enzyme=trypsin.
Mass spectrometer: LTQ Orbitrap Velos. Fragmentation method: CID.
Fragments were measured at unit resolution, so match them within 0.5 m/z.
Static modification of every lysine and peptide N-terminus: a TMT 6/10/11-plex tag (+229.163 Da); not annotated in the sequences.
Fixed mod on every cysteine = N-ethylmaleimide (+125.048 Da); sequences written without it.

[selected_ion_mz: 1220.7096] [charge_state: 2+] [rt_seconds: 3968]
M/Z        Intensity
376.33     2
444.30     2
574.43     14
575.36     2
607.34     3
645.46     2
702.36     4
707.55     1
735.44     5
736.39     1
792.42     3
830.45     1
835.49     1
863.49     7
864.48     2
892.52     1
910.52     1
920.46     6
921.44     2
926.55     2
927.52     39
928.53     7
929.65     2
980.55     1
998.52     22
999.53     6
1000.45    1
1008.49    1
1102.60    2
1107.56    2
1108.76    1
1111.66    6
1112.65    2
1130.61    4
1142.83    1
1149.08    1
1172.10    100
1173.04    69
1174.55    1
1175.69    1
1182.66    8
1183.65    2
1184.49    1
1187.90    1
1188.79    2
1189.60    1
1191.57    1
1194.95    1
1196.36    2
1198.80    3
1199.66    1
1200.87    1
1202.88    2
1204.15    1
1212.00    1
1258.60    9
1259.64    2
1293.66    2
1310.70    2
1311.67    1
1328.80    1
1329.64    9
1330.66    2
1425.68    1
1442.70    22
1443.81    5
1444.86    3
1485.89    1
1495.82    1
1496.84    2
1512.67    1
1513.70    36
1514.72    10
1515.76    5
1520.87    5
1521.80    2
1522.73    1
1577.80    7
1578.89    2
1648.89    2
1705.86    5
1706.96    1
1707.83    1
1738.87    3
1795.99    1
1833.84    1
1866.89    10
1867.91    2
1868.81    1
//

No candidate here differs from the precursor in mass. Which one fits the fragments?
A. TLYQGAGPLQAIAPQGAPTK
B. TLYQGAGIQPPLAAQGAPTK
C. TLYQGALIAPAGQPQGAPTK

A fits best. Matched fragment ions of the b and y series: 29 for A, 22 for B and 23 for C.

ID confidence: 0.99
Fragment matches:
ion	m/z
y3	574.43
y3 iso1	575.36
b3	607.34
y5	702.36
b4	735.44
b4 iso1	736.39
b5	792.42
b6	863.49
b6 iso1	864.48
b7	920.46
b7 iso1	921.44
y7	927.52
y7 iso1	928.53
y8	998.52
y9	1111.66
b9	1130.61
y10	1182.66
y10 iso1	1183.65
b10	1258.60
b10 iso1	1259.64
y11	1310.70
b11	1329.64
b11 iso1	1330.66
b12	1442.70
b12 iso1	1443.81
b13	1513.70
b13 iso1	1514.72
y13	1520.87
y13 iso1	1521.80
y14	1577.80
y14 iso1	1578.89
y16	1705.86
y16 iso1	1706.96
b15	1738.87
b17	1866.89
b17 iso1	1867.91